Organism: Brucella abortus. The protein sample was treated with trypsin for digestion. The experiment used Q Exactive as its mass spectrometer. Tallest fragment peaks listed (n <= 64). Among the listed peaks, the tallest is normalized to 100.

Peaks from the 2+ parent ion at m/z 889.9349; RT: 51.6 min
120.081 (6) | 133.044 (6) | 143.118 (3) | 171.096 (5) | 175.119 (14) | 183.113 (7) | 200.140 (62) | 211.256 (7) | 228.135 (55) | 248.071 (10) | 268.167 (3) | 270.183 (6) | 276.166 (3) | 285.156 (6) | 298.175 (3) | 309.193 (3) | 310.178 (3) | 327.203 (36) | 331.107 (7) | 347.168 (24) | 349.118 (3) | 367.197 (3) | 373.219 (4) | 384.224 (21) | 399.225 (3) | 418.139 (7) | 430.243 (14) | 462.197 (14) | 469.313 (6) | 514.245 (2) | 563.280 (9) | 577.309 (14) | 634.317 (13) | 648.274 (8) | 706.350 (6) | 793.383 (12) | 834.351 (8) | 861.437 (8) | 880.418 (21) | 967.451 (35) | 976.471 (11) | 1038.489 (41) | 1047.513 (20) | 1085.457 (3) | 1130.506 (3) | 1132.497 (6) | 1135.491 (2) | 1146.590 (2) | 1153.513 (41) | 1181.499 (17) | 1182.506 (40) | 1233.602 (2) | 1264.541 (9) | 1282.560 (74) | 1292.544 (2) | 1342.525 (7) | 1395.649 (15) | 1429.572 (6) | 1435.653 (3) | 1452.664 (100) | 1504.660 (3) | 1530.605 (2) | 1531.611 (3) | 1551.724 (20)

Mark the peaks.
175.119 = y1 +R, 276.166 = y2 +T, 373.219 = y3 +P, 430.243 = y4 +G, 577.309 = y5 +F, 706.350 = y6 +E, 793.383 = y7 +S, 880.418 = y8 +S, 967.451 = y9 +S, 1038.489 = y10 +A, 1153.513 = y11 +D, 1282.560 = y12 +E, 1395.649 = y13 +I, 1452.664 = y14 +G, 1551.724 = y15 +V, 228.135 = b2 +NL, 327.203 = b3 +V, 384.224 = b4 +G, 1135.491 = y11-H2O, 1264.541 = y12-H2O, 1435.653 = y14-NH3, 309.193 = b3-H2O, 310.178 = b3-NH3, 367.197 = b4-NH3, 200.140 = a2, 270.183 = LVG internal, 399.225 = VGIE internal, 120.081 = imm. F

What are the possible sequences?
1) NLVGIEDASSSEFGPTR	almost certain

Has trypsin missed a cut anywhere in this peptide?
The peptide contains none.

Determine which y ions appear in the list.
y1, y2, y3, y4, y5, y6, y7, y8, y9, y10, y11, y12, y13, y14 and y15.

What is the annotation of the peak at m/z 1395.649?
m/z 1395.649 is identified as y13, representing the last 13 residues (IEDASSSEFGPTR), charge 1+.

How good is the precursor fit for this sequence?
The m/z calculates to 889.9314, so the error is +3.9 ppm.